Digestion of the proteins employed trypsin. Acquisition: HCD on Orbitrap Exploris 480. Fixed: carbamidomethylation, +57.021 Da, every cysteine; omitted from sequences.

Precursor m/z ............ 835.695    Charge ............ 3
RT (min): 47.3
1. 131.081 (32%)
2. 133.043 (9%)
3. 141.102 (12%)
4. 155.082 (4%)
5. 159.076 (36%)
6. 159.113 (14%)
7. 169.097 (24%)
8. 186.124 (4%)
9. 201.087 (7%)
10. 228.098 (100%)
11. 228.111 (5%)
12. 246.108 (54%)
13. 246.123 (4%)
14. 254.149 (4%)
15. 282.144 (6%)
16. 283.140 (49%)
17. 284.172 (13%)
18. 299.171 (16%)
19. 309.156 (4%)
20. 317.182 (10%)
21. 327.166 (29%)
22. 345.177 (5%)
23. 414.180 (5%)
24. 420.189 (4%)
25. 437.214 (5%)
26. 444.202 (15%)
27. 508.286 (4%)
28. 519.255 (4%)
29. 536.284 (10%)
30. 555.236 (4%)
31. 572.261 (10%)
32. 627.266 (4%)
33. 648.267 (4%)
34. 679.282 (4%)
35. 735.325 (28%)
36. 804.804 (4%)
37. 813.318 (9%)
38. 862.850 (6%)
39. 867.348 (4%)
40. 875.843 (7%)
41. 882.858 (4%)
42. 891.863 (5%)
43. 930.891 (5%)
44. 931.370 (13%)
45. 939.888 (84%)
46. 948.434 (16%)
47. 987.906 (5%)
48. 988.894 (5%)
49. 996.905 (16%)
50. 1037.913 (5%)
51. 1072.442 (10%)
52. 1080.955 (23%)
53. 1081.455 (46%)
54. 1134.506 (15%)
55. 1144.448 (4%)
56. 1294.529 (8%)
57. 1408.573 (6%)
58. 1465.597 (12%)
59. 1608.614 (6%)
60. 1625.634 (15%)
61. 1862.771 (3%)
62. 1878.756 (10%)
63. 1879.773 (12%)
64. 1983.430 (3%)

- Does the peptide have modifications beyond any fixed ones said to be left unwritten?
  The answer is no.

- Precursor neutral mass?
  Mass (neutral) 2504.063 Da, computed as (m/z − 1.00728) × 3.

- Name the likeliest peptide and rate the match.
  SASVPANPGVCGNCGENVYQCHK
Assignment confidence: 99%

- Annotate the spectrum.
  131.081 [a2] | 133.043 [imm C(cam)] | 141.102 [internal PA-CO] | 155.082 [internal PG] | 159.076 [b2] | 169.097 [internal PA] | 228.098 [b3-H2O] | 246.108 [b3] | 254.149 [internal PGV] | 283.140 [internal PAN] | 284.172 [y2] | 317.182 [a4] | 327.166 [b4-H2O] | 345.177 [b4] | 414.180 [internal PGVC] | 437.214 [internal PANPG] | 444.202 [y3] | 536.284 [internal PANPGV] | 555.236 [y4-NH3] | 572.261 [y4] | 735.325 [y5] | 804.804 [y13-NH3^2] | 813.318 [y13^2] | 862.850 [y14^2] | 930.891 [y16-H2O^2] | 931.370 [y16-NH3^2] | 939.888 [y16^2] | 948.434 [y7] | 987.906 [y17-H2O^2] | 996.905 [y17^2] | 1072.442 [y19-NH3^2] | 1080.955 [y19^2] | 1081.455 [y19^2 13C] | 1134.506 [y9] | 1294.529 [y10] | 1408.573 [y11] | 1465.597 [y12] | 1608.614 [y13-NH3] | 1625.634 [y13] | 1878.756 [y16] | 1879.773 [y16 13C]

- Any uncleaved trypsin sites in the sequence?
  No missed cleavages.

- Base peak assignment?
  m/z: 228.098 | Ion: b3-H2O | Description: the first 3 residues (SAS), charge 1+ after loss of water

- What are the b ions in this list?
  b2, b3 and b4.